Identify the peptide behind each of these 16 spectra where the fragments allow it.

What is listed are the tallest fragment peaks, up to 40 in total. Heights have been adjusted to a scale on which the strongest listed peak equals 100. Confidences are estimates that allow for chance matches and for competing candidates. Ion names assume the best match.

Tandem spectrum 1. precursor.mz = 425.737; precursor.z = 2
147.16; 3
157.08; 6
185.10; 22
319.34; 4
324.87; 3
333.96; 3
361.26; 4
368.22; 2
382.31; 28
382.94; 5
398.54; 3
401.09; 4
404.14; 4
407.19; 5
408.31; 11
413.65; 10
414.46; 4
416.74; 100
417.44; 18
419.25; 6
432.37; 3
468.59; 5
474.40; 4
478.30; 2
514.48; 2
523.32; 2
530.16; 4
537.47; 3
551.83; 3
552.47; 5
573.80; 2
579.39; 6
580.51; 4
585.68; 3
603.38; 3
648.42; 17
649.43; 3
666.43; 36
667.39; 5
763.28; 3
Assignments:
  147.16 y_1 +K
  319.34 y_3 +AT
  432.37 y_4 +I
  579.39 y_5 +F
  666.43 y_6 +S
  382.31 y_7++ +P
  185.10 b_2 +SP
  419.25 b_4 +SF
  603.38 b_6 +IA
  648.42 y_6-H2O
  157.08 a_2
  416.74 precursor-H2O++
  667.39 y_6 iso1
Proposed sequence: SPSFIATK
Confidence: 99%
Alternatives: none in contention
Calculated mass: 849.4596 Da | Intensity explained: 66% | Backbone bonds with an ion: 7 of 7

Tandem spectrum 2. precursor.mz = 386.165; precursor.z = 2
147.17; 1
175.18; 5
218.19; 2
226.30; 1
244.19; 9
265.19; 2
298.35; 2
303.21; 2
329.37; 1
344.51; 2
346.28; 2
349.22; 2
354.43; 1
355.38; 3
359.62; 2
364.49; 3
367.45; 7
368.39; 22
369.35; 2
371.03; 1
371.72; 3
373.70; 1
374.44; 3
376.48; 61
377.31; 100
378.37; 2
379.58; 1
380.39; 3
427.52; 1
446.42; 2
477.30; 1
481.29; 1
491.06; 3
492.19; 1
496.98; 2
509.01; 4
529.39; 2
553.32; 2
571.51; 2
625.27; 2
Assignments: none
Proposed sequence: no confident match

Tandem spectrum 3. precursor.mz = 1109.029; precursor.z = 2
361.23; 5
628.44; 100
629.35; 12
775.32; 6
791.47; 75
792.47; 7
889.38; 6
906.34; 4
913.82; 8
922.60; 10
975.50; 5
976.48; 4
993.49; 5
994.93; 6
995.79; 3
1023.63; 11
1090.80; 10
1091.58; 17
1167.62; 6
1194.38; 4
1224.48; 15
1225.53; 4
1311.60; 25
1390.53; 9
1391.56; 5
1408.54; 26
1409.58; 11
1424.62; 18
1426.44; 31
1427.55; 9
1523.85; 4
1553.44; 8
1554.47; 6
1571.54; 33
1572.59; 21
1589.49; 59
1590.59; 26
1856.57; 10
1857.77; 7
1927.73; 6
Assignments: none
Proposed sequence: none found

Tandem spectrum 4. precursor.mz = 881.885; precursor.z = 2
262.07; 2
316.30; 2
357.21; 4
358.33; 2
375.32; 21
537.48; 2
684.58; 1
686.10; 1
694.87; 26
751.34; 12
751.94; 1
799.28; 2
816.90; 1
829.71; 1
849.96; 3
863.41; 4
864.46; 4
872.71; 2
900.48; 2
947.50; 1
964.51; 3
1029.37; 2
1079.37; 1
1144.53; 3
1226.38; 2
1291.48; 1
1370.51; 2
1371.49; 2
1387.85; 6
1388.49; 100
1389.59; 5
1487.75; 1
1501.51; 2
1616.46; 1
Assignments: none
Proposed sequence: no reliable match

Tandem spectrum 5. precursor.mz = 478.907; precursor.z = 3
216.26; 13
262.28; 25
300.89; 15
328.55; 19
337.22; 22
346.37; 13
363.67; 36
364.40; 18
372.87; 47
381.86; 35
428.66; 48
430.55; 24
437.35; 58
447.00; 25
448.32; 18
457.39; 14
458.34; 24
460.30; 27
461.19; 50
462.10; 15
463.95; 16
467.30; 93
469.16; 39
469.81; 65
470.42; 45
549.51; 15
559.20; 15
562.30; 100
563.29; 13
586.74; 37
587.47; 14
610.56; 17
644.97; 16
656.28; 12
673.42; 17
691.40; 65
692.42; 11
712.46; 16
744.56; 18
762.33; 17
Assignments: none
Proposed sequence: not identified

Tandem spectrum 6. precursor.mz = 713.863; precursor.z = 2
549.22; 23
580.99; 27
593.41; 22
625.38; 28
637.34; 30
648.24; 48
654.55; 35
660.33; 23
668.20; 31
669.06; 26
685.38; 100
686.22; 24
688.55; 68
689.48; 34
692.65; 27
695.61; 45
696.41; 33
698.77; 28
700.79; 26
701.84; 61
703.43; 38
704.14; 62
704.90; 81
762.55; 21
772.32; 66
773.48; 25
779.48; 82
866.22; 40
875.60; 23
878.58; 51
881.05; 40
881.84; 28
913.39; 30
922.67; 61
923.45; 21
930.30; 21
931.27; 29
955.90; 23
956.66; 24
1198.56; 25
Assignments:
  593.41 y_5
  692.65 y_6 +V
  779.48 y_7 +S
  878.58 y_8 +V
  549.22 b_5
  648.24 b_6 +V
  762.55 y_7-NH3
  704.90 precursor-H2O++
Proposed sequence: SFDQAVSVFEVAK
Confidence: 50%
Alternatives: none in contention

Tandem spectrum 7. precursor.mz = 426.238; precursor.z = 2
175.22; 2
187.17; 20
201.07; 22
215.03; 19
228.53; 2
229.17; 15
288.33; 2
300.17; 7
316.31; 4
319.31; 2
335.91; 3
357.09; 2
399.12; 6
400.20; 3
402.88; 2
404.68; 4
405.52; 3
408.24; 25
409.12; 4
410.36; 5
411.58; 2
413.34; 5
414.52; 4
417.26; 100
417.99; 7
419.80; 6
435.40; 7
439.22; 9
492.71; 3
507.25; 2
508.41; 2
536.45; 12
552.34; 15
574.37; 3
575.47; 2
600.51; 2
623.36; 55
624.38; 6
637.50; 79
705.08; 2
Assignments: none
Proposed sequence: not identified

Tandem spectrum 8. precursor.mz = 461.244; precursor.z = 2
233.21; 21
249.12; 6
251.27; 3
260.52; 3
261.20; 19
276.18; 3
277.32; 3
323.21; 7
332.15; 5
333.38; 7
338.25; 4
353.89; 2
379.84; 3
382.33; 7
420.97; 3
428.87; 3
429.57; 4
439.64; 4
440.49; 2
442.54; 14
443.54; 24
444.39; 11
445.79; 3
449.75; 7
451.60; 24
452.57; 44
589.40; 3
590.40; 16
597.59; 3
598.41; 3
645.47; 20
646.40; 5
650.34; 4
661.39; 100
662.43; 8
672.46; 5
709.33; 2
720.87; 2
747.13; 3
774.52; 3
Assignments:
  276.18 y_2 +TR
  333.38 y_3 +G
  590.40 y_5 +EQ
  661.39 y_6 +A
  774.52 y_7 +L
  261.20 b_2 +FL
  589.40 b_5 +AEQ
  646.40 b_6 +G
  233.21 a_2
  452.57 precursor-H2O++
  662.43 y_6 iso1
Proposed sequence: FLAEQGTR
Confidence: 85%
Alternatives: none in contention
Calculated mass: 920.4716 Da | Intensity explained: 55% | Backbone bonds with an ion: 5 of 7

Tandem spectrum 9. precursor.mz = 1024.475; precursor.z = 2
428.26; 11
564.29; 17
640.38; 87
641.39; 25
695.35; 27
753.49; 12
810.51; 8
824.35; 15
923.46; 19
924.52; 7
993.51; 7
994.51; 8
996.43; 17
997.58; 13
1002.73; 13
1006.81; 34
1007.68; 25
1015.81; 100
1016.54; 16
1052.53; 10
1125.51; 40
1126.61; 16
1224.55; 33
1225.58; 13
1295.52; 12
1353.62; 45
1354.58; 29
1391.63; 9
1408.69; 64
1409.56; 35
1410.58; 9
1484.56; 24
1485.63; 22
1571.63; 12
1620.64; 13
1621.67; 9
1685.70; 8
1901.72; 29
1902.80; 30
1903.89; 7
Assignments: none
Proposed sequence: no confident match

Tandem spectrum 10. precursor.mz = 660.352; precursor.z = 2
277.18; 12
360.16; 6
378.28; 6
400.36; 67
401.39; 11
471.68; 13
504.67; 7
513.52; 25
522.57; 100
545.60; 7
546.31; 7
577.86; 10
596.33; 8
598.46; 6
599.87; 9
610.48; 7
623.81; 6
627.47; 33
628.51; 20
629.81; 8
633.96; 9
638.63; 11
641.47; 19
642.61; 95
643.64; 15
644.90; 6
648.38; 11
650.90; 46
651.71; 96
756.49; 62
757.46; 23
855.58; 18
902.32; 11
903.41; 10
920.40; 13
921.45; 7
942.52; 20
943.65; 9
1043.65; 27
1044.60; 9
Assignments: none
Proposed sequence: none found

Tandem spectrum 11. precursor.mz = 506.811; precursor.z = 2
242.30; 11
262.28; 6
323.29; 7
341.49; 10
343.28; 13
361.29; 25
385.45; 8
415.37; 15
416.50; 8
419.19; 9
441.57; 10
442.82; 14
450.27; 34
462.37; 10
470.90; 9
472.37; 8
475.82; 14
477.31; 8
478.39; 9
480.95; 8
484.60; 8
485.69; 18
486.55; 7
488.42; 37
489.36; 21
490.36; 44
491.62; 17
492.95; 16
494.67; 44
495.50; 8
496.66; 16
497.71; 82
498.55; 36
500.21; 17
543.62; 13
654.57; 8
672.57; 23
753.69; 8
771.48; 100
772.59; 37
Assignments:
  415.37 y_5
  543.62 y_6 +K
  672.57 y_7 +E
  771.48 y_8 +V
  450.27 y_9++ +K
  242.30 b_2 +IK
  341.49 b_3 +V
  654.57 y_7-H2O
  323.29 b_3-H2O
  497.71 precursor-H2O++
  772.59 y_8 iso1
Proposed sequence: IKVEKPGGGK
Confidence: 85%
Alternatives: none in contention
Calculated mass: 1011.6077 Da | Intensity explained: 43% | Backbone bonds with an ion: 5 of 9

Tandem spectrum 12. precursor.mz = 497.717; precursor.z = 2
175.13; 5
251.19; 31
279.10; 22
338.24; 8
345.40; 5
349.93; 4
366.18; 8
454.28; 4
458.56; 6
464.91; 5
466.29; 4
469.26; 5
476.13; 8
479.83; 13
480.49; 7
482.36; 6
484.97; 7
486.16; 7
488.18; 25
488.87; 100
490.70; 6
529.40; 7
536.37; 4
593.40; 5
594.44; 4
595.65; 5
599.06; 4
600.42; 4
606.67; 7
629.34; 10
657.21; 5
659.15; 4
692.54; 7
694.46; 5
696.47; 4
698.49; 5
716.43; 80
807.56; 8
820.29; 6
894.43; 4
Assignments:
  175.13 y_1 +R
  629.34 y_4 +QYY
  716.43 y_5 +S
  279.10 b_2 +DY
  366.18 b_3 +S
  657.21 b_5 +QY
  820.29 b_6 +Y
  476.13 b_4-H2O
  251.19 a_2
  488.87 precursor-H2O++
Proposed sequence: DYSQYYR
Confidence: 40%
Alternatives: none in contention

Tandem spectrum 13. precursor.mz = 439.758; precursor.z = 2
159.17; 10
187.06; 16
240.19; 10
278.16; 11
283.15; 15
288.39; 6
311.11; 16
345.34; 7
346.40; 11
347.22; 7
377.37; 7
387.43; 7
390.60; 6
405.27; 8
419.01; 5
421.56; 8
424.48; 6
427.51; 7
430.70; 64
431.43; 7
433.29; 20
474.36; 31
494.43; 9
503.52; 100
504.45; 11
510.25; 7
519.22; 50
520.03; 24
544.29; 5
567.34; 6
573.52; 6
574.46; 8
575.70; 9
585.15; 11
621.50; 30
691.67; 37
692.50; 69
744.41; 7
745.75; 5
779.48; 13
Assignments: none
Proposed sequence: no reliable match

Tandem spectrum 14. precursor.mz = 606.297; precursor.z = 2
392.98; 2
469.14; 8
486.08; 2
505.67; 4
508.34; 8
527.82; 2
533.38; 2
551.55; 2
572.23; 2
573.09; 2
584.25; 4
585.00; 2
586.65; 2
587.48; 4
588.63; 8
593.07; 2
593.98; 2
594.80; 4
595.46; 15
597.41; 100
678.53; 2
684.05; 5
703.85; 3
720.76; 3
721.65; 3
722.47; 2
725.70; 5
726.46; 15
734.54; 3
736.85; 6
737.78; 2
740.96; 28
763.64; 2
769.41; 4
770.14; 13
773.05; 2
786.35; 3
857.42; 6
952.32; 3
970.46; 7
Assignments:
  508.34 y_4
  595.46 y_5 +S
  726.46 y_6 +M
  857.42 y_7 +M
  970.46 y_8 +L
  469.14 b_4-NH3
  597.41 precursor-H2O++
Proposed sequence: QLLMMSGFER
Confidence: 65%
Alternatives: none in contention

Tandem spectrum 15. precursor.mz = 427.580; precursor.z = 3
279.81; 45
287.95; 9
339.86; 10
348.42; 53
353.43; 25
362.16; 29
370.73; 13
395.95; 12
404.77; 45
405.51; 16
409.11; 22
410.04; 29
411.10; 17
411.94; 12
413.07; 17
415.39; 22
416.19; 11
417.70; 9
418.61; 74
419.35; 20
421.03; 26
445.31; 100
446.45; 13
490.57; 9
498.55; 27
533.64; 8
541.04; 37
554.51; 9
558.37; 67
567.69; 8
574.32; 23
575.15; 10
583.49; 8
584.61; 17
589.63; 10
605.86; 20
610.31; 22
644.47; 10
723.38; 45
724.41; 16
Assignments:
  445.31 y_4
  558.37 y_5 +L
  279.81 y_5++
  584.61 y_10++
  610.31 b_5
  723.38 b_6 +I
  362.16 b_6++
  418.61 b_7++ +L
  446.45 y_4 iso1
  724.41 b_6 iso1
Proposed sequence: LTHEEILGQLK
Confidence: 85%
Alternatives: none in contention
Calculated mass: 1279.7136 Da | Intensity explained: 44% | Backbone bonds with an ion: 4 of 10

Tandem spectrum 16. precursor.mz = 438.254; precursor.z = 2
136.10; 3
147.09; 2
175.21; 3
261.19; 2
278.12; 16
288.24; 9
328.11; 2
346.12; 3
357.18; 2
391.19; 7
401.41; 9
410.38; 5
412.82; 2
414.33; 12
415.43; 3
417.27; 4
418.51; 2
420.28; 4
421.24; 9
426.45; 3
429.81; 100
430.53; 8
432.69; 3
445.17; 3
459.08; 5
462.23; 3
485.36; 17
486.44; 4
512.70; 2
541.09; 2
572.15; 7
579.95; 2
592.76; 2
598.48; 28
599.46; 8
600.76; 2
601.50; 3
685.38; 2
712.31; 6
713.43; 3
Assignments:
  147.09 y_1 +K
  357.18 y_3 +PI
  414.33 y_4 +G
  485.36 y_5 +A
  598.48 y_6 +L
  278.12 b_2 +YN
  391.19 b_3 +L
  462.23 b_4 +A
  261.19 b_2-NH3
  445.17 b_4-NH3
  415.43 y_4 iso1
  486.44 y_5 iso1
  599.46 y_6 iso1
Proposed sequence: YNLAGPIK
Confidence: 95%
Alternatives: none in contention
Calculated mass: 874.4913 Da | Intensity explained: 34% | Backbone bonds with an ion: 5 of 7

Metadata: Species in the dataset: Bathymodiolus thermophilus and Bathymodiolus azoricus. Cleavage enzyme: trypsin. MS2 resolution: low (0.5 m/z tolerance).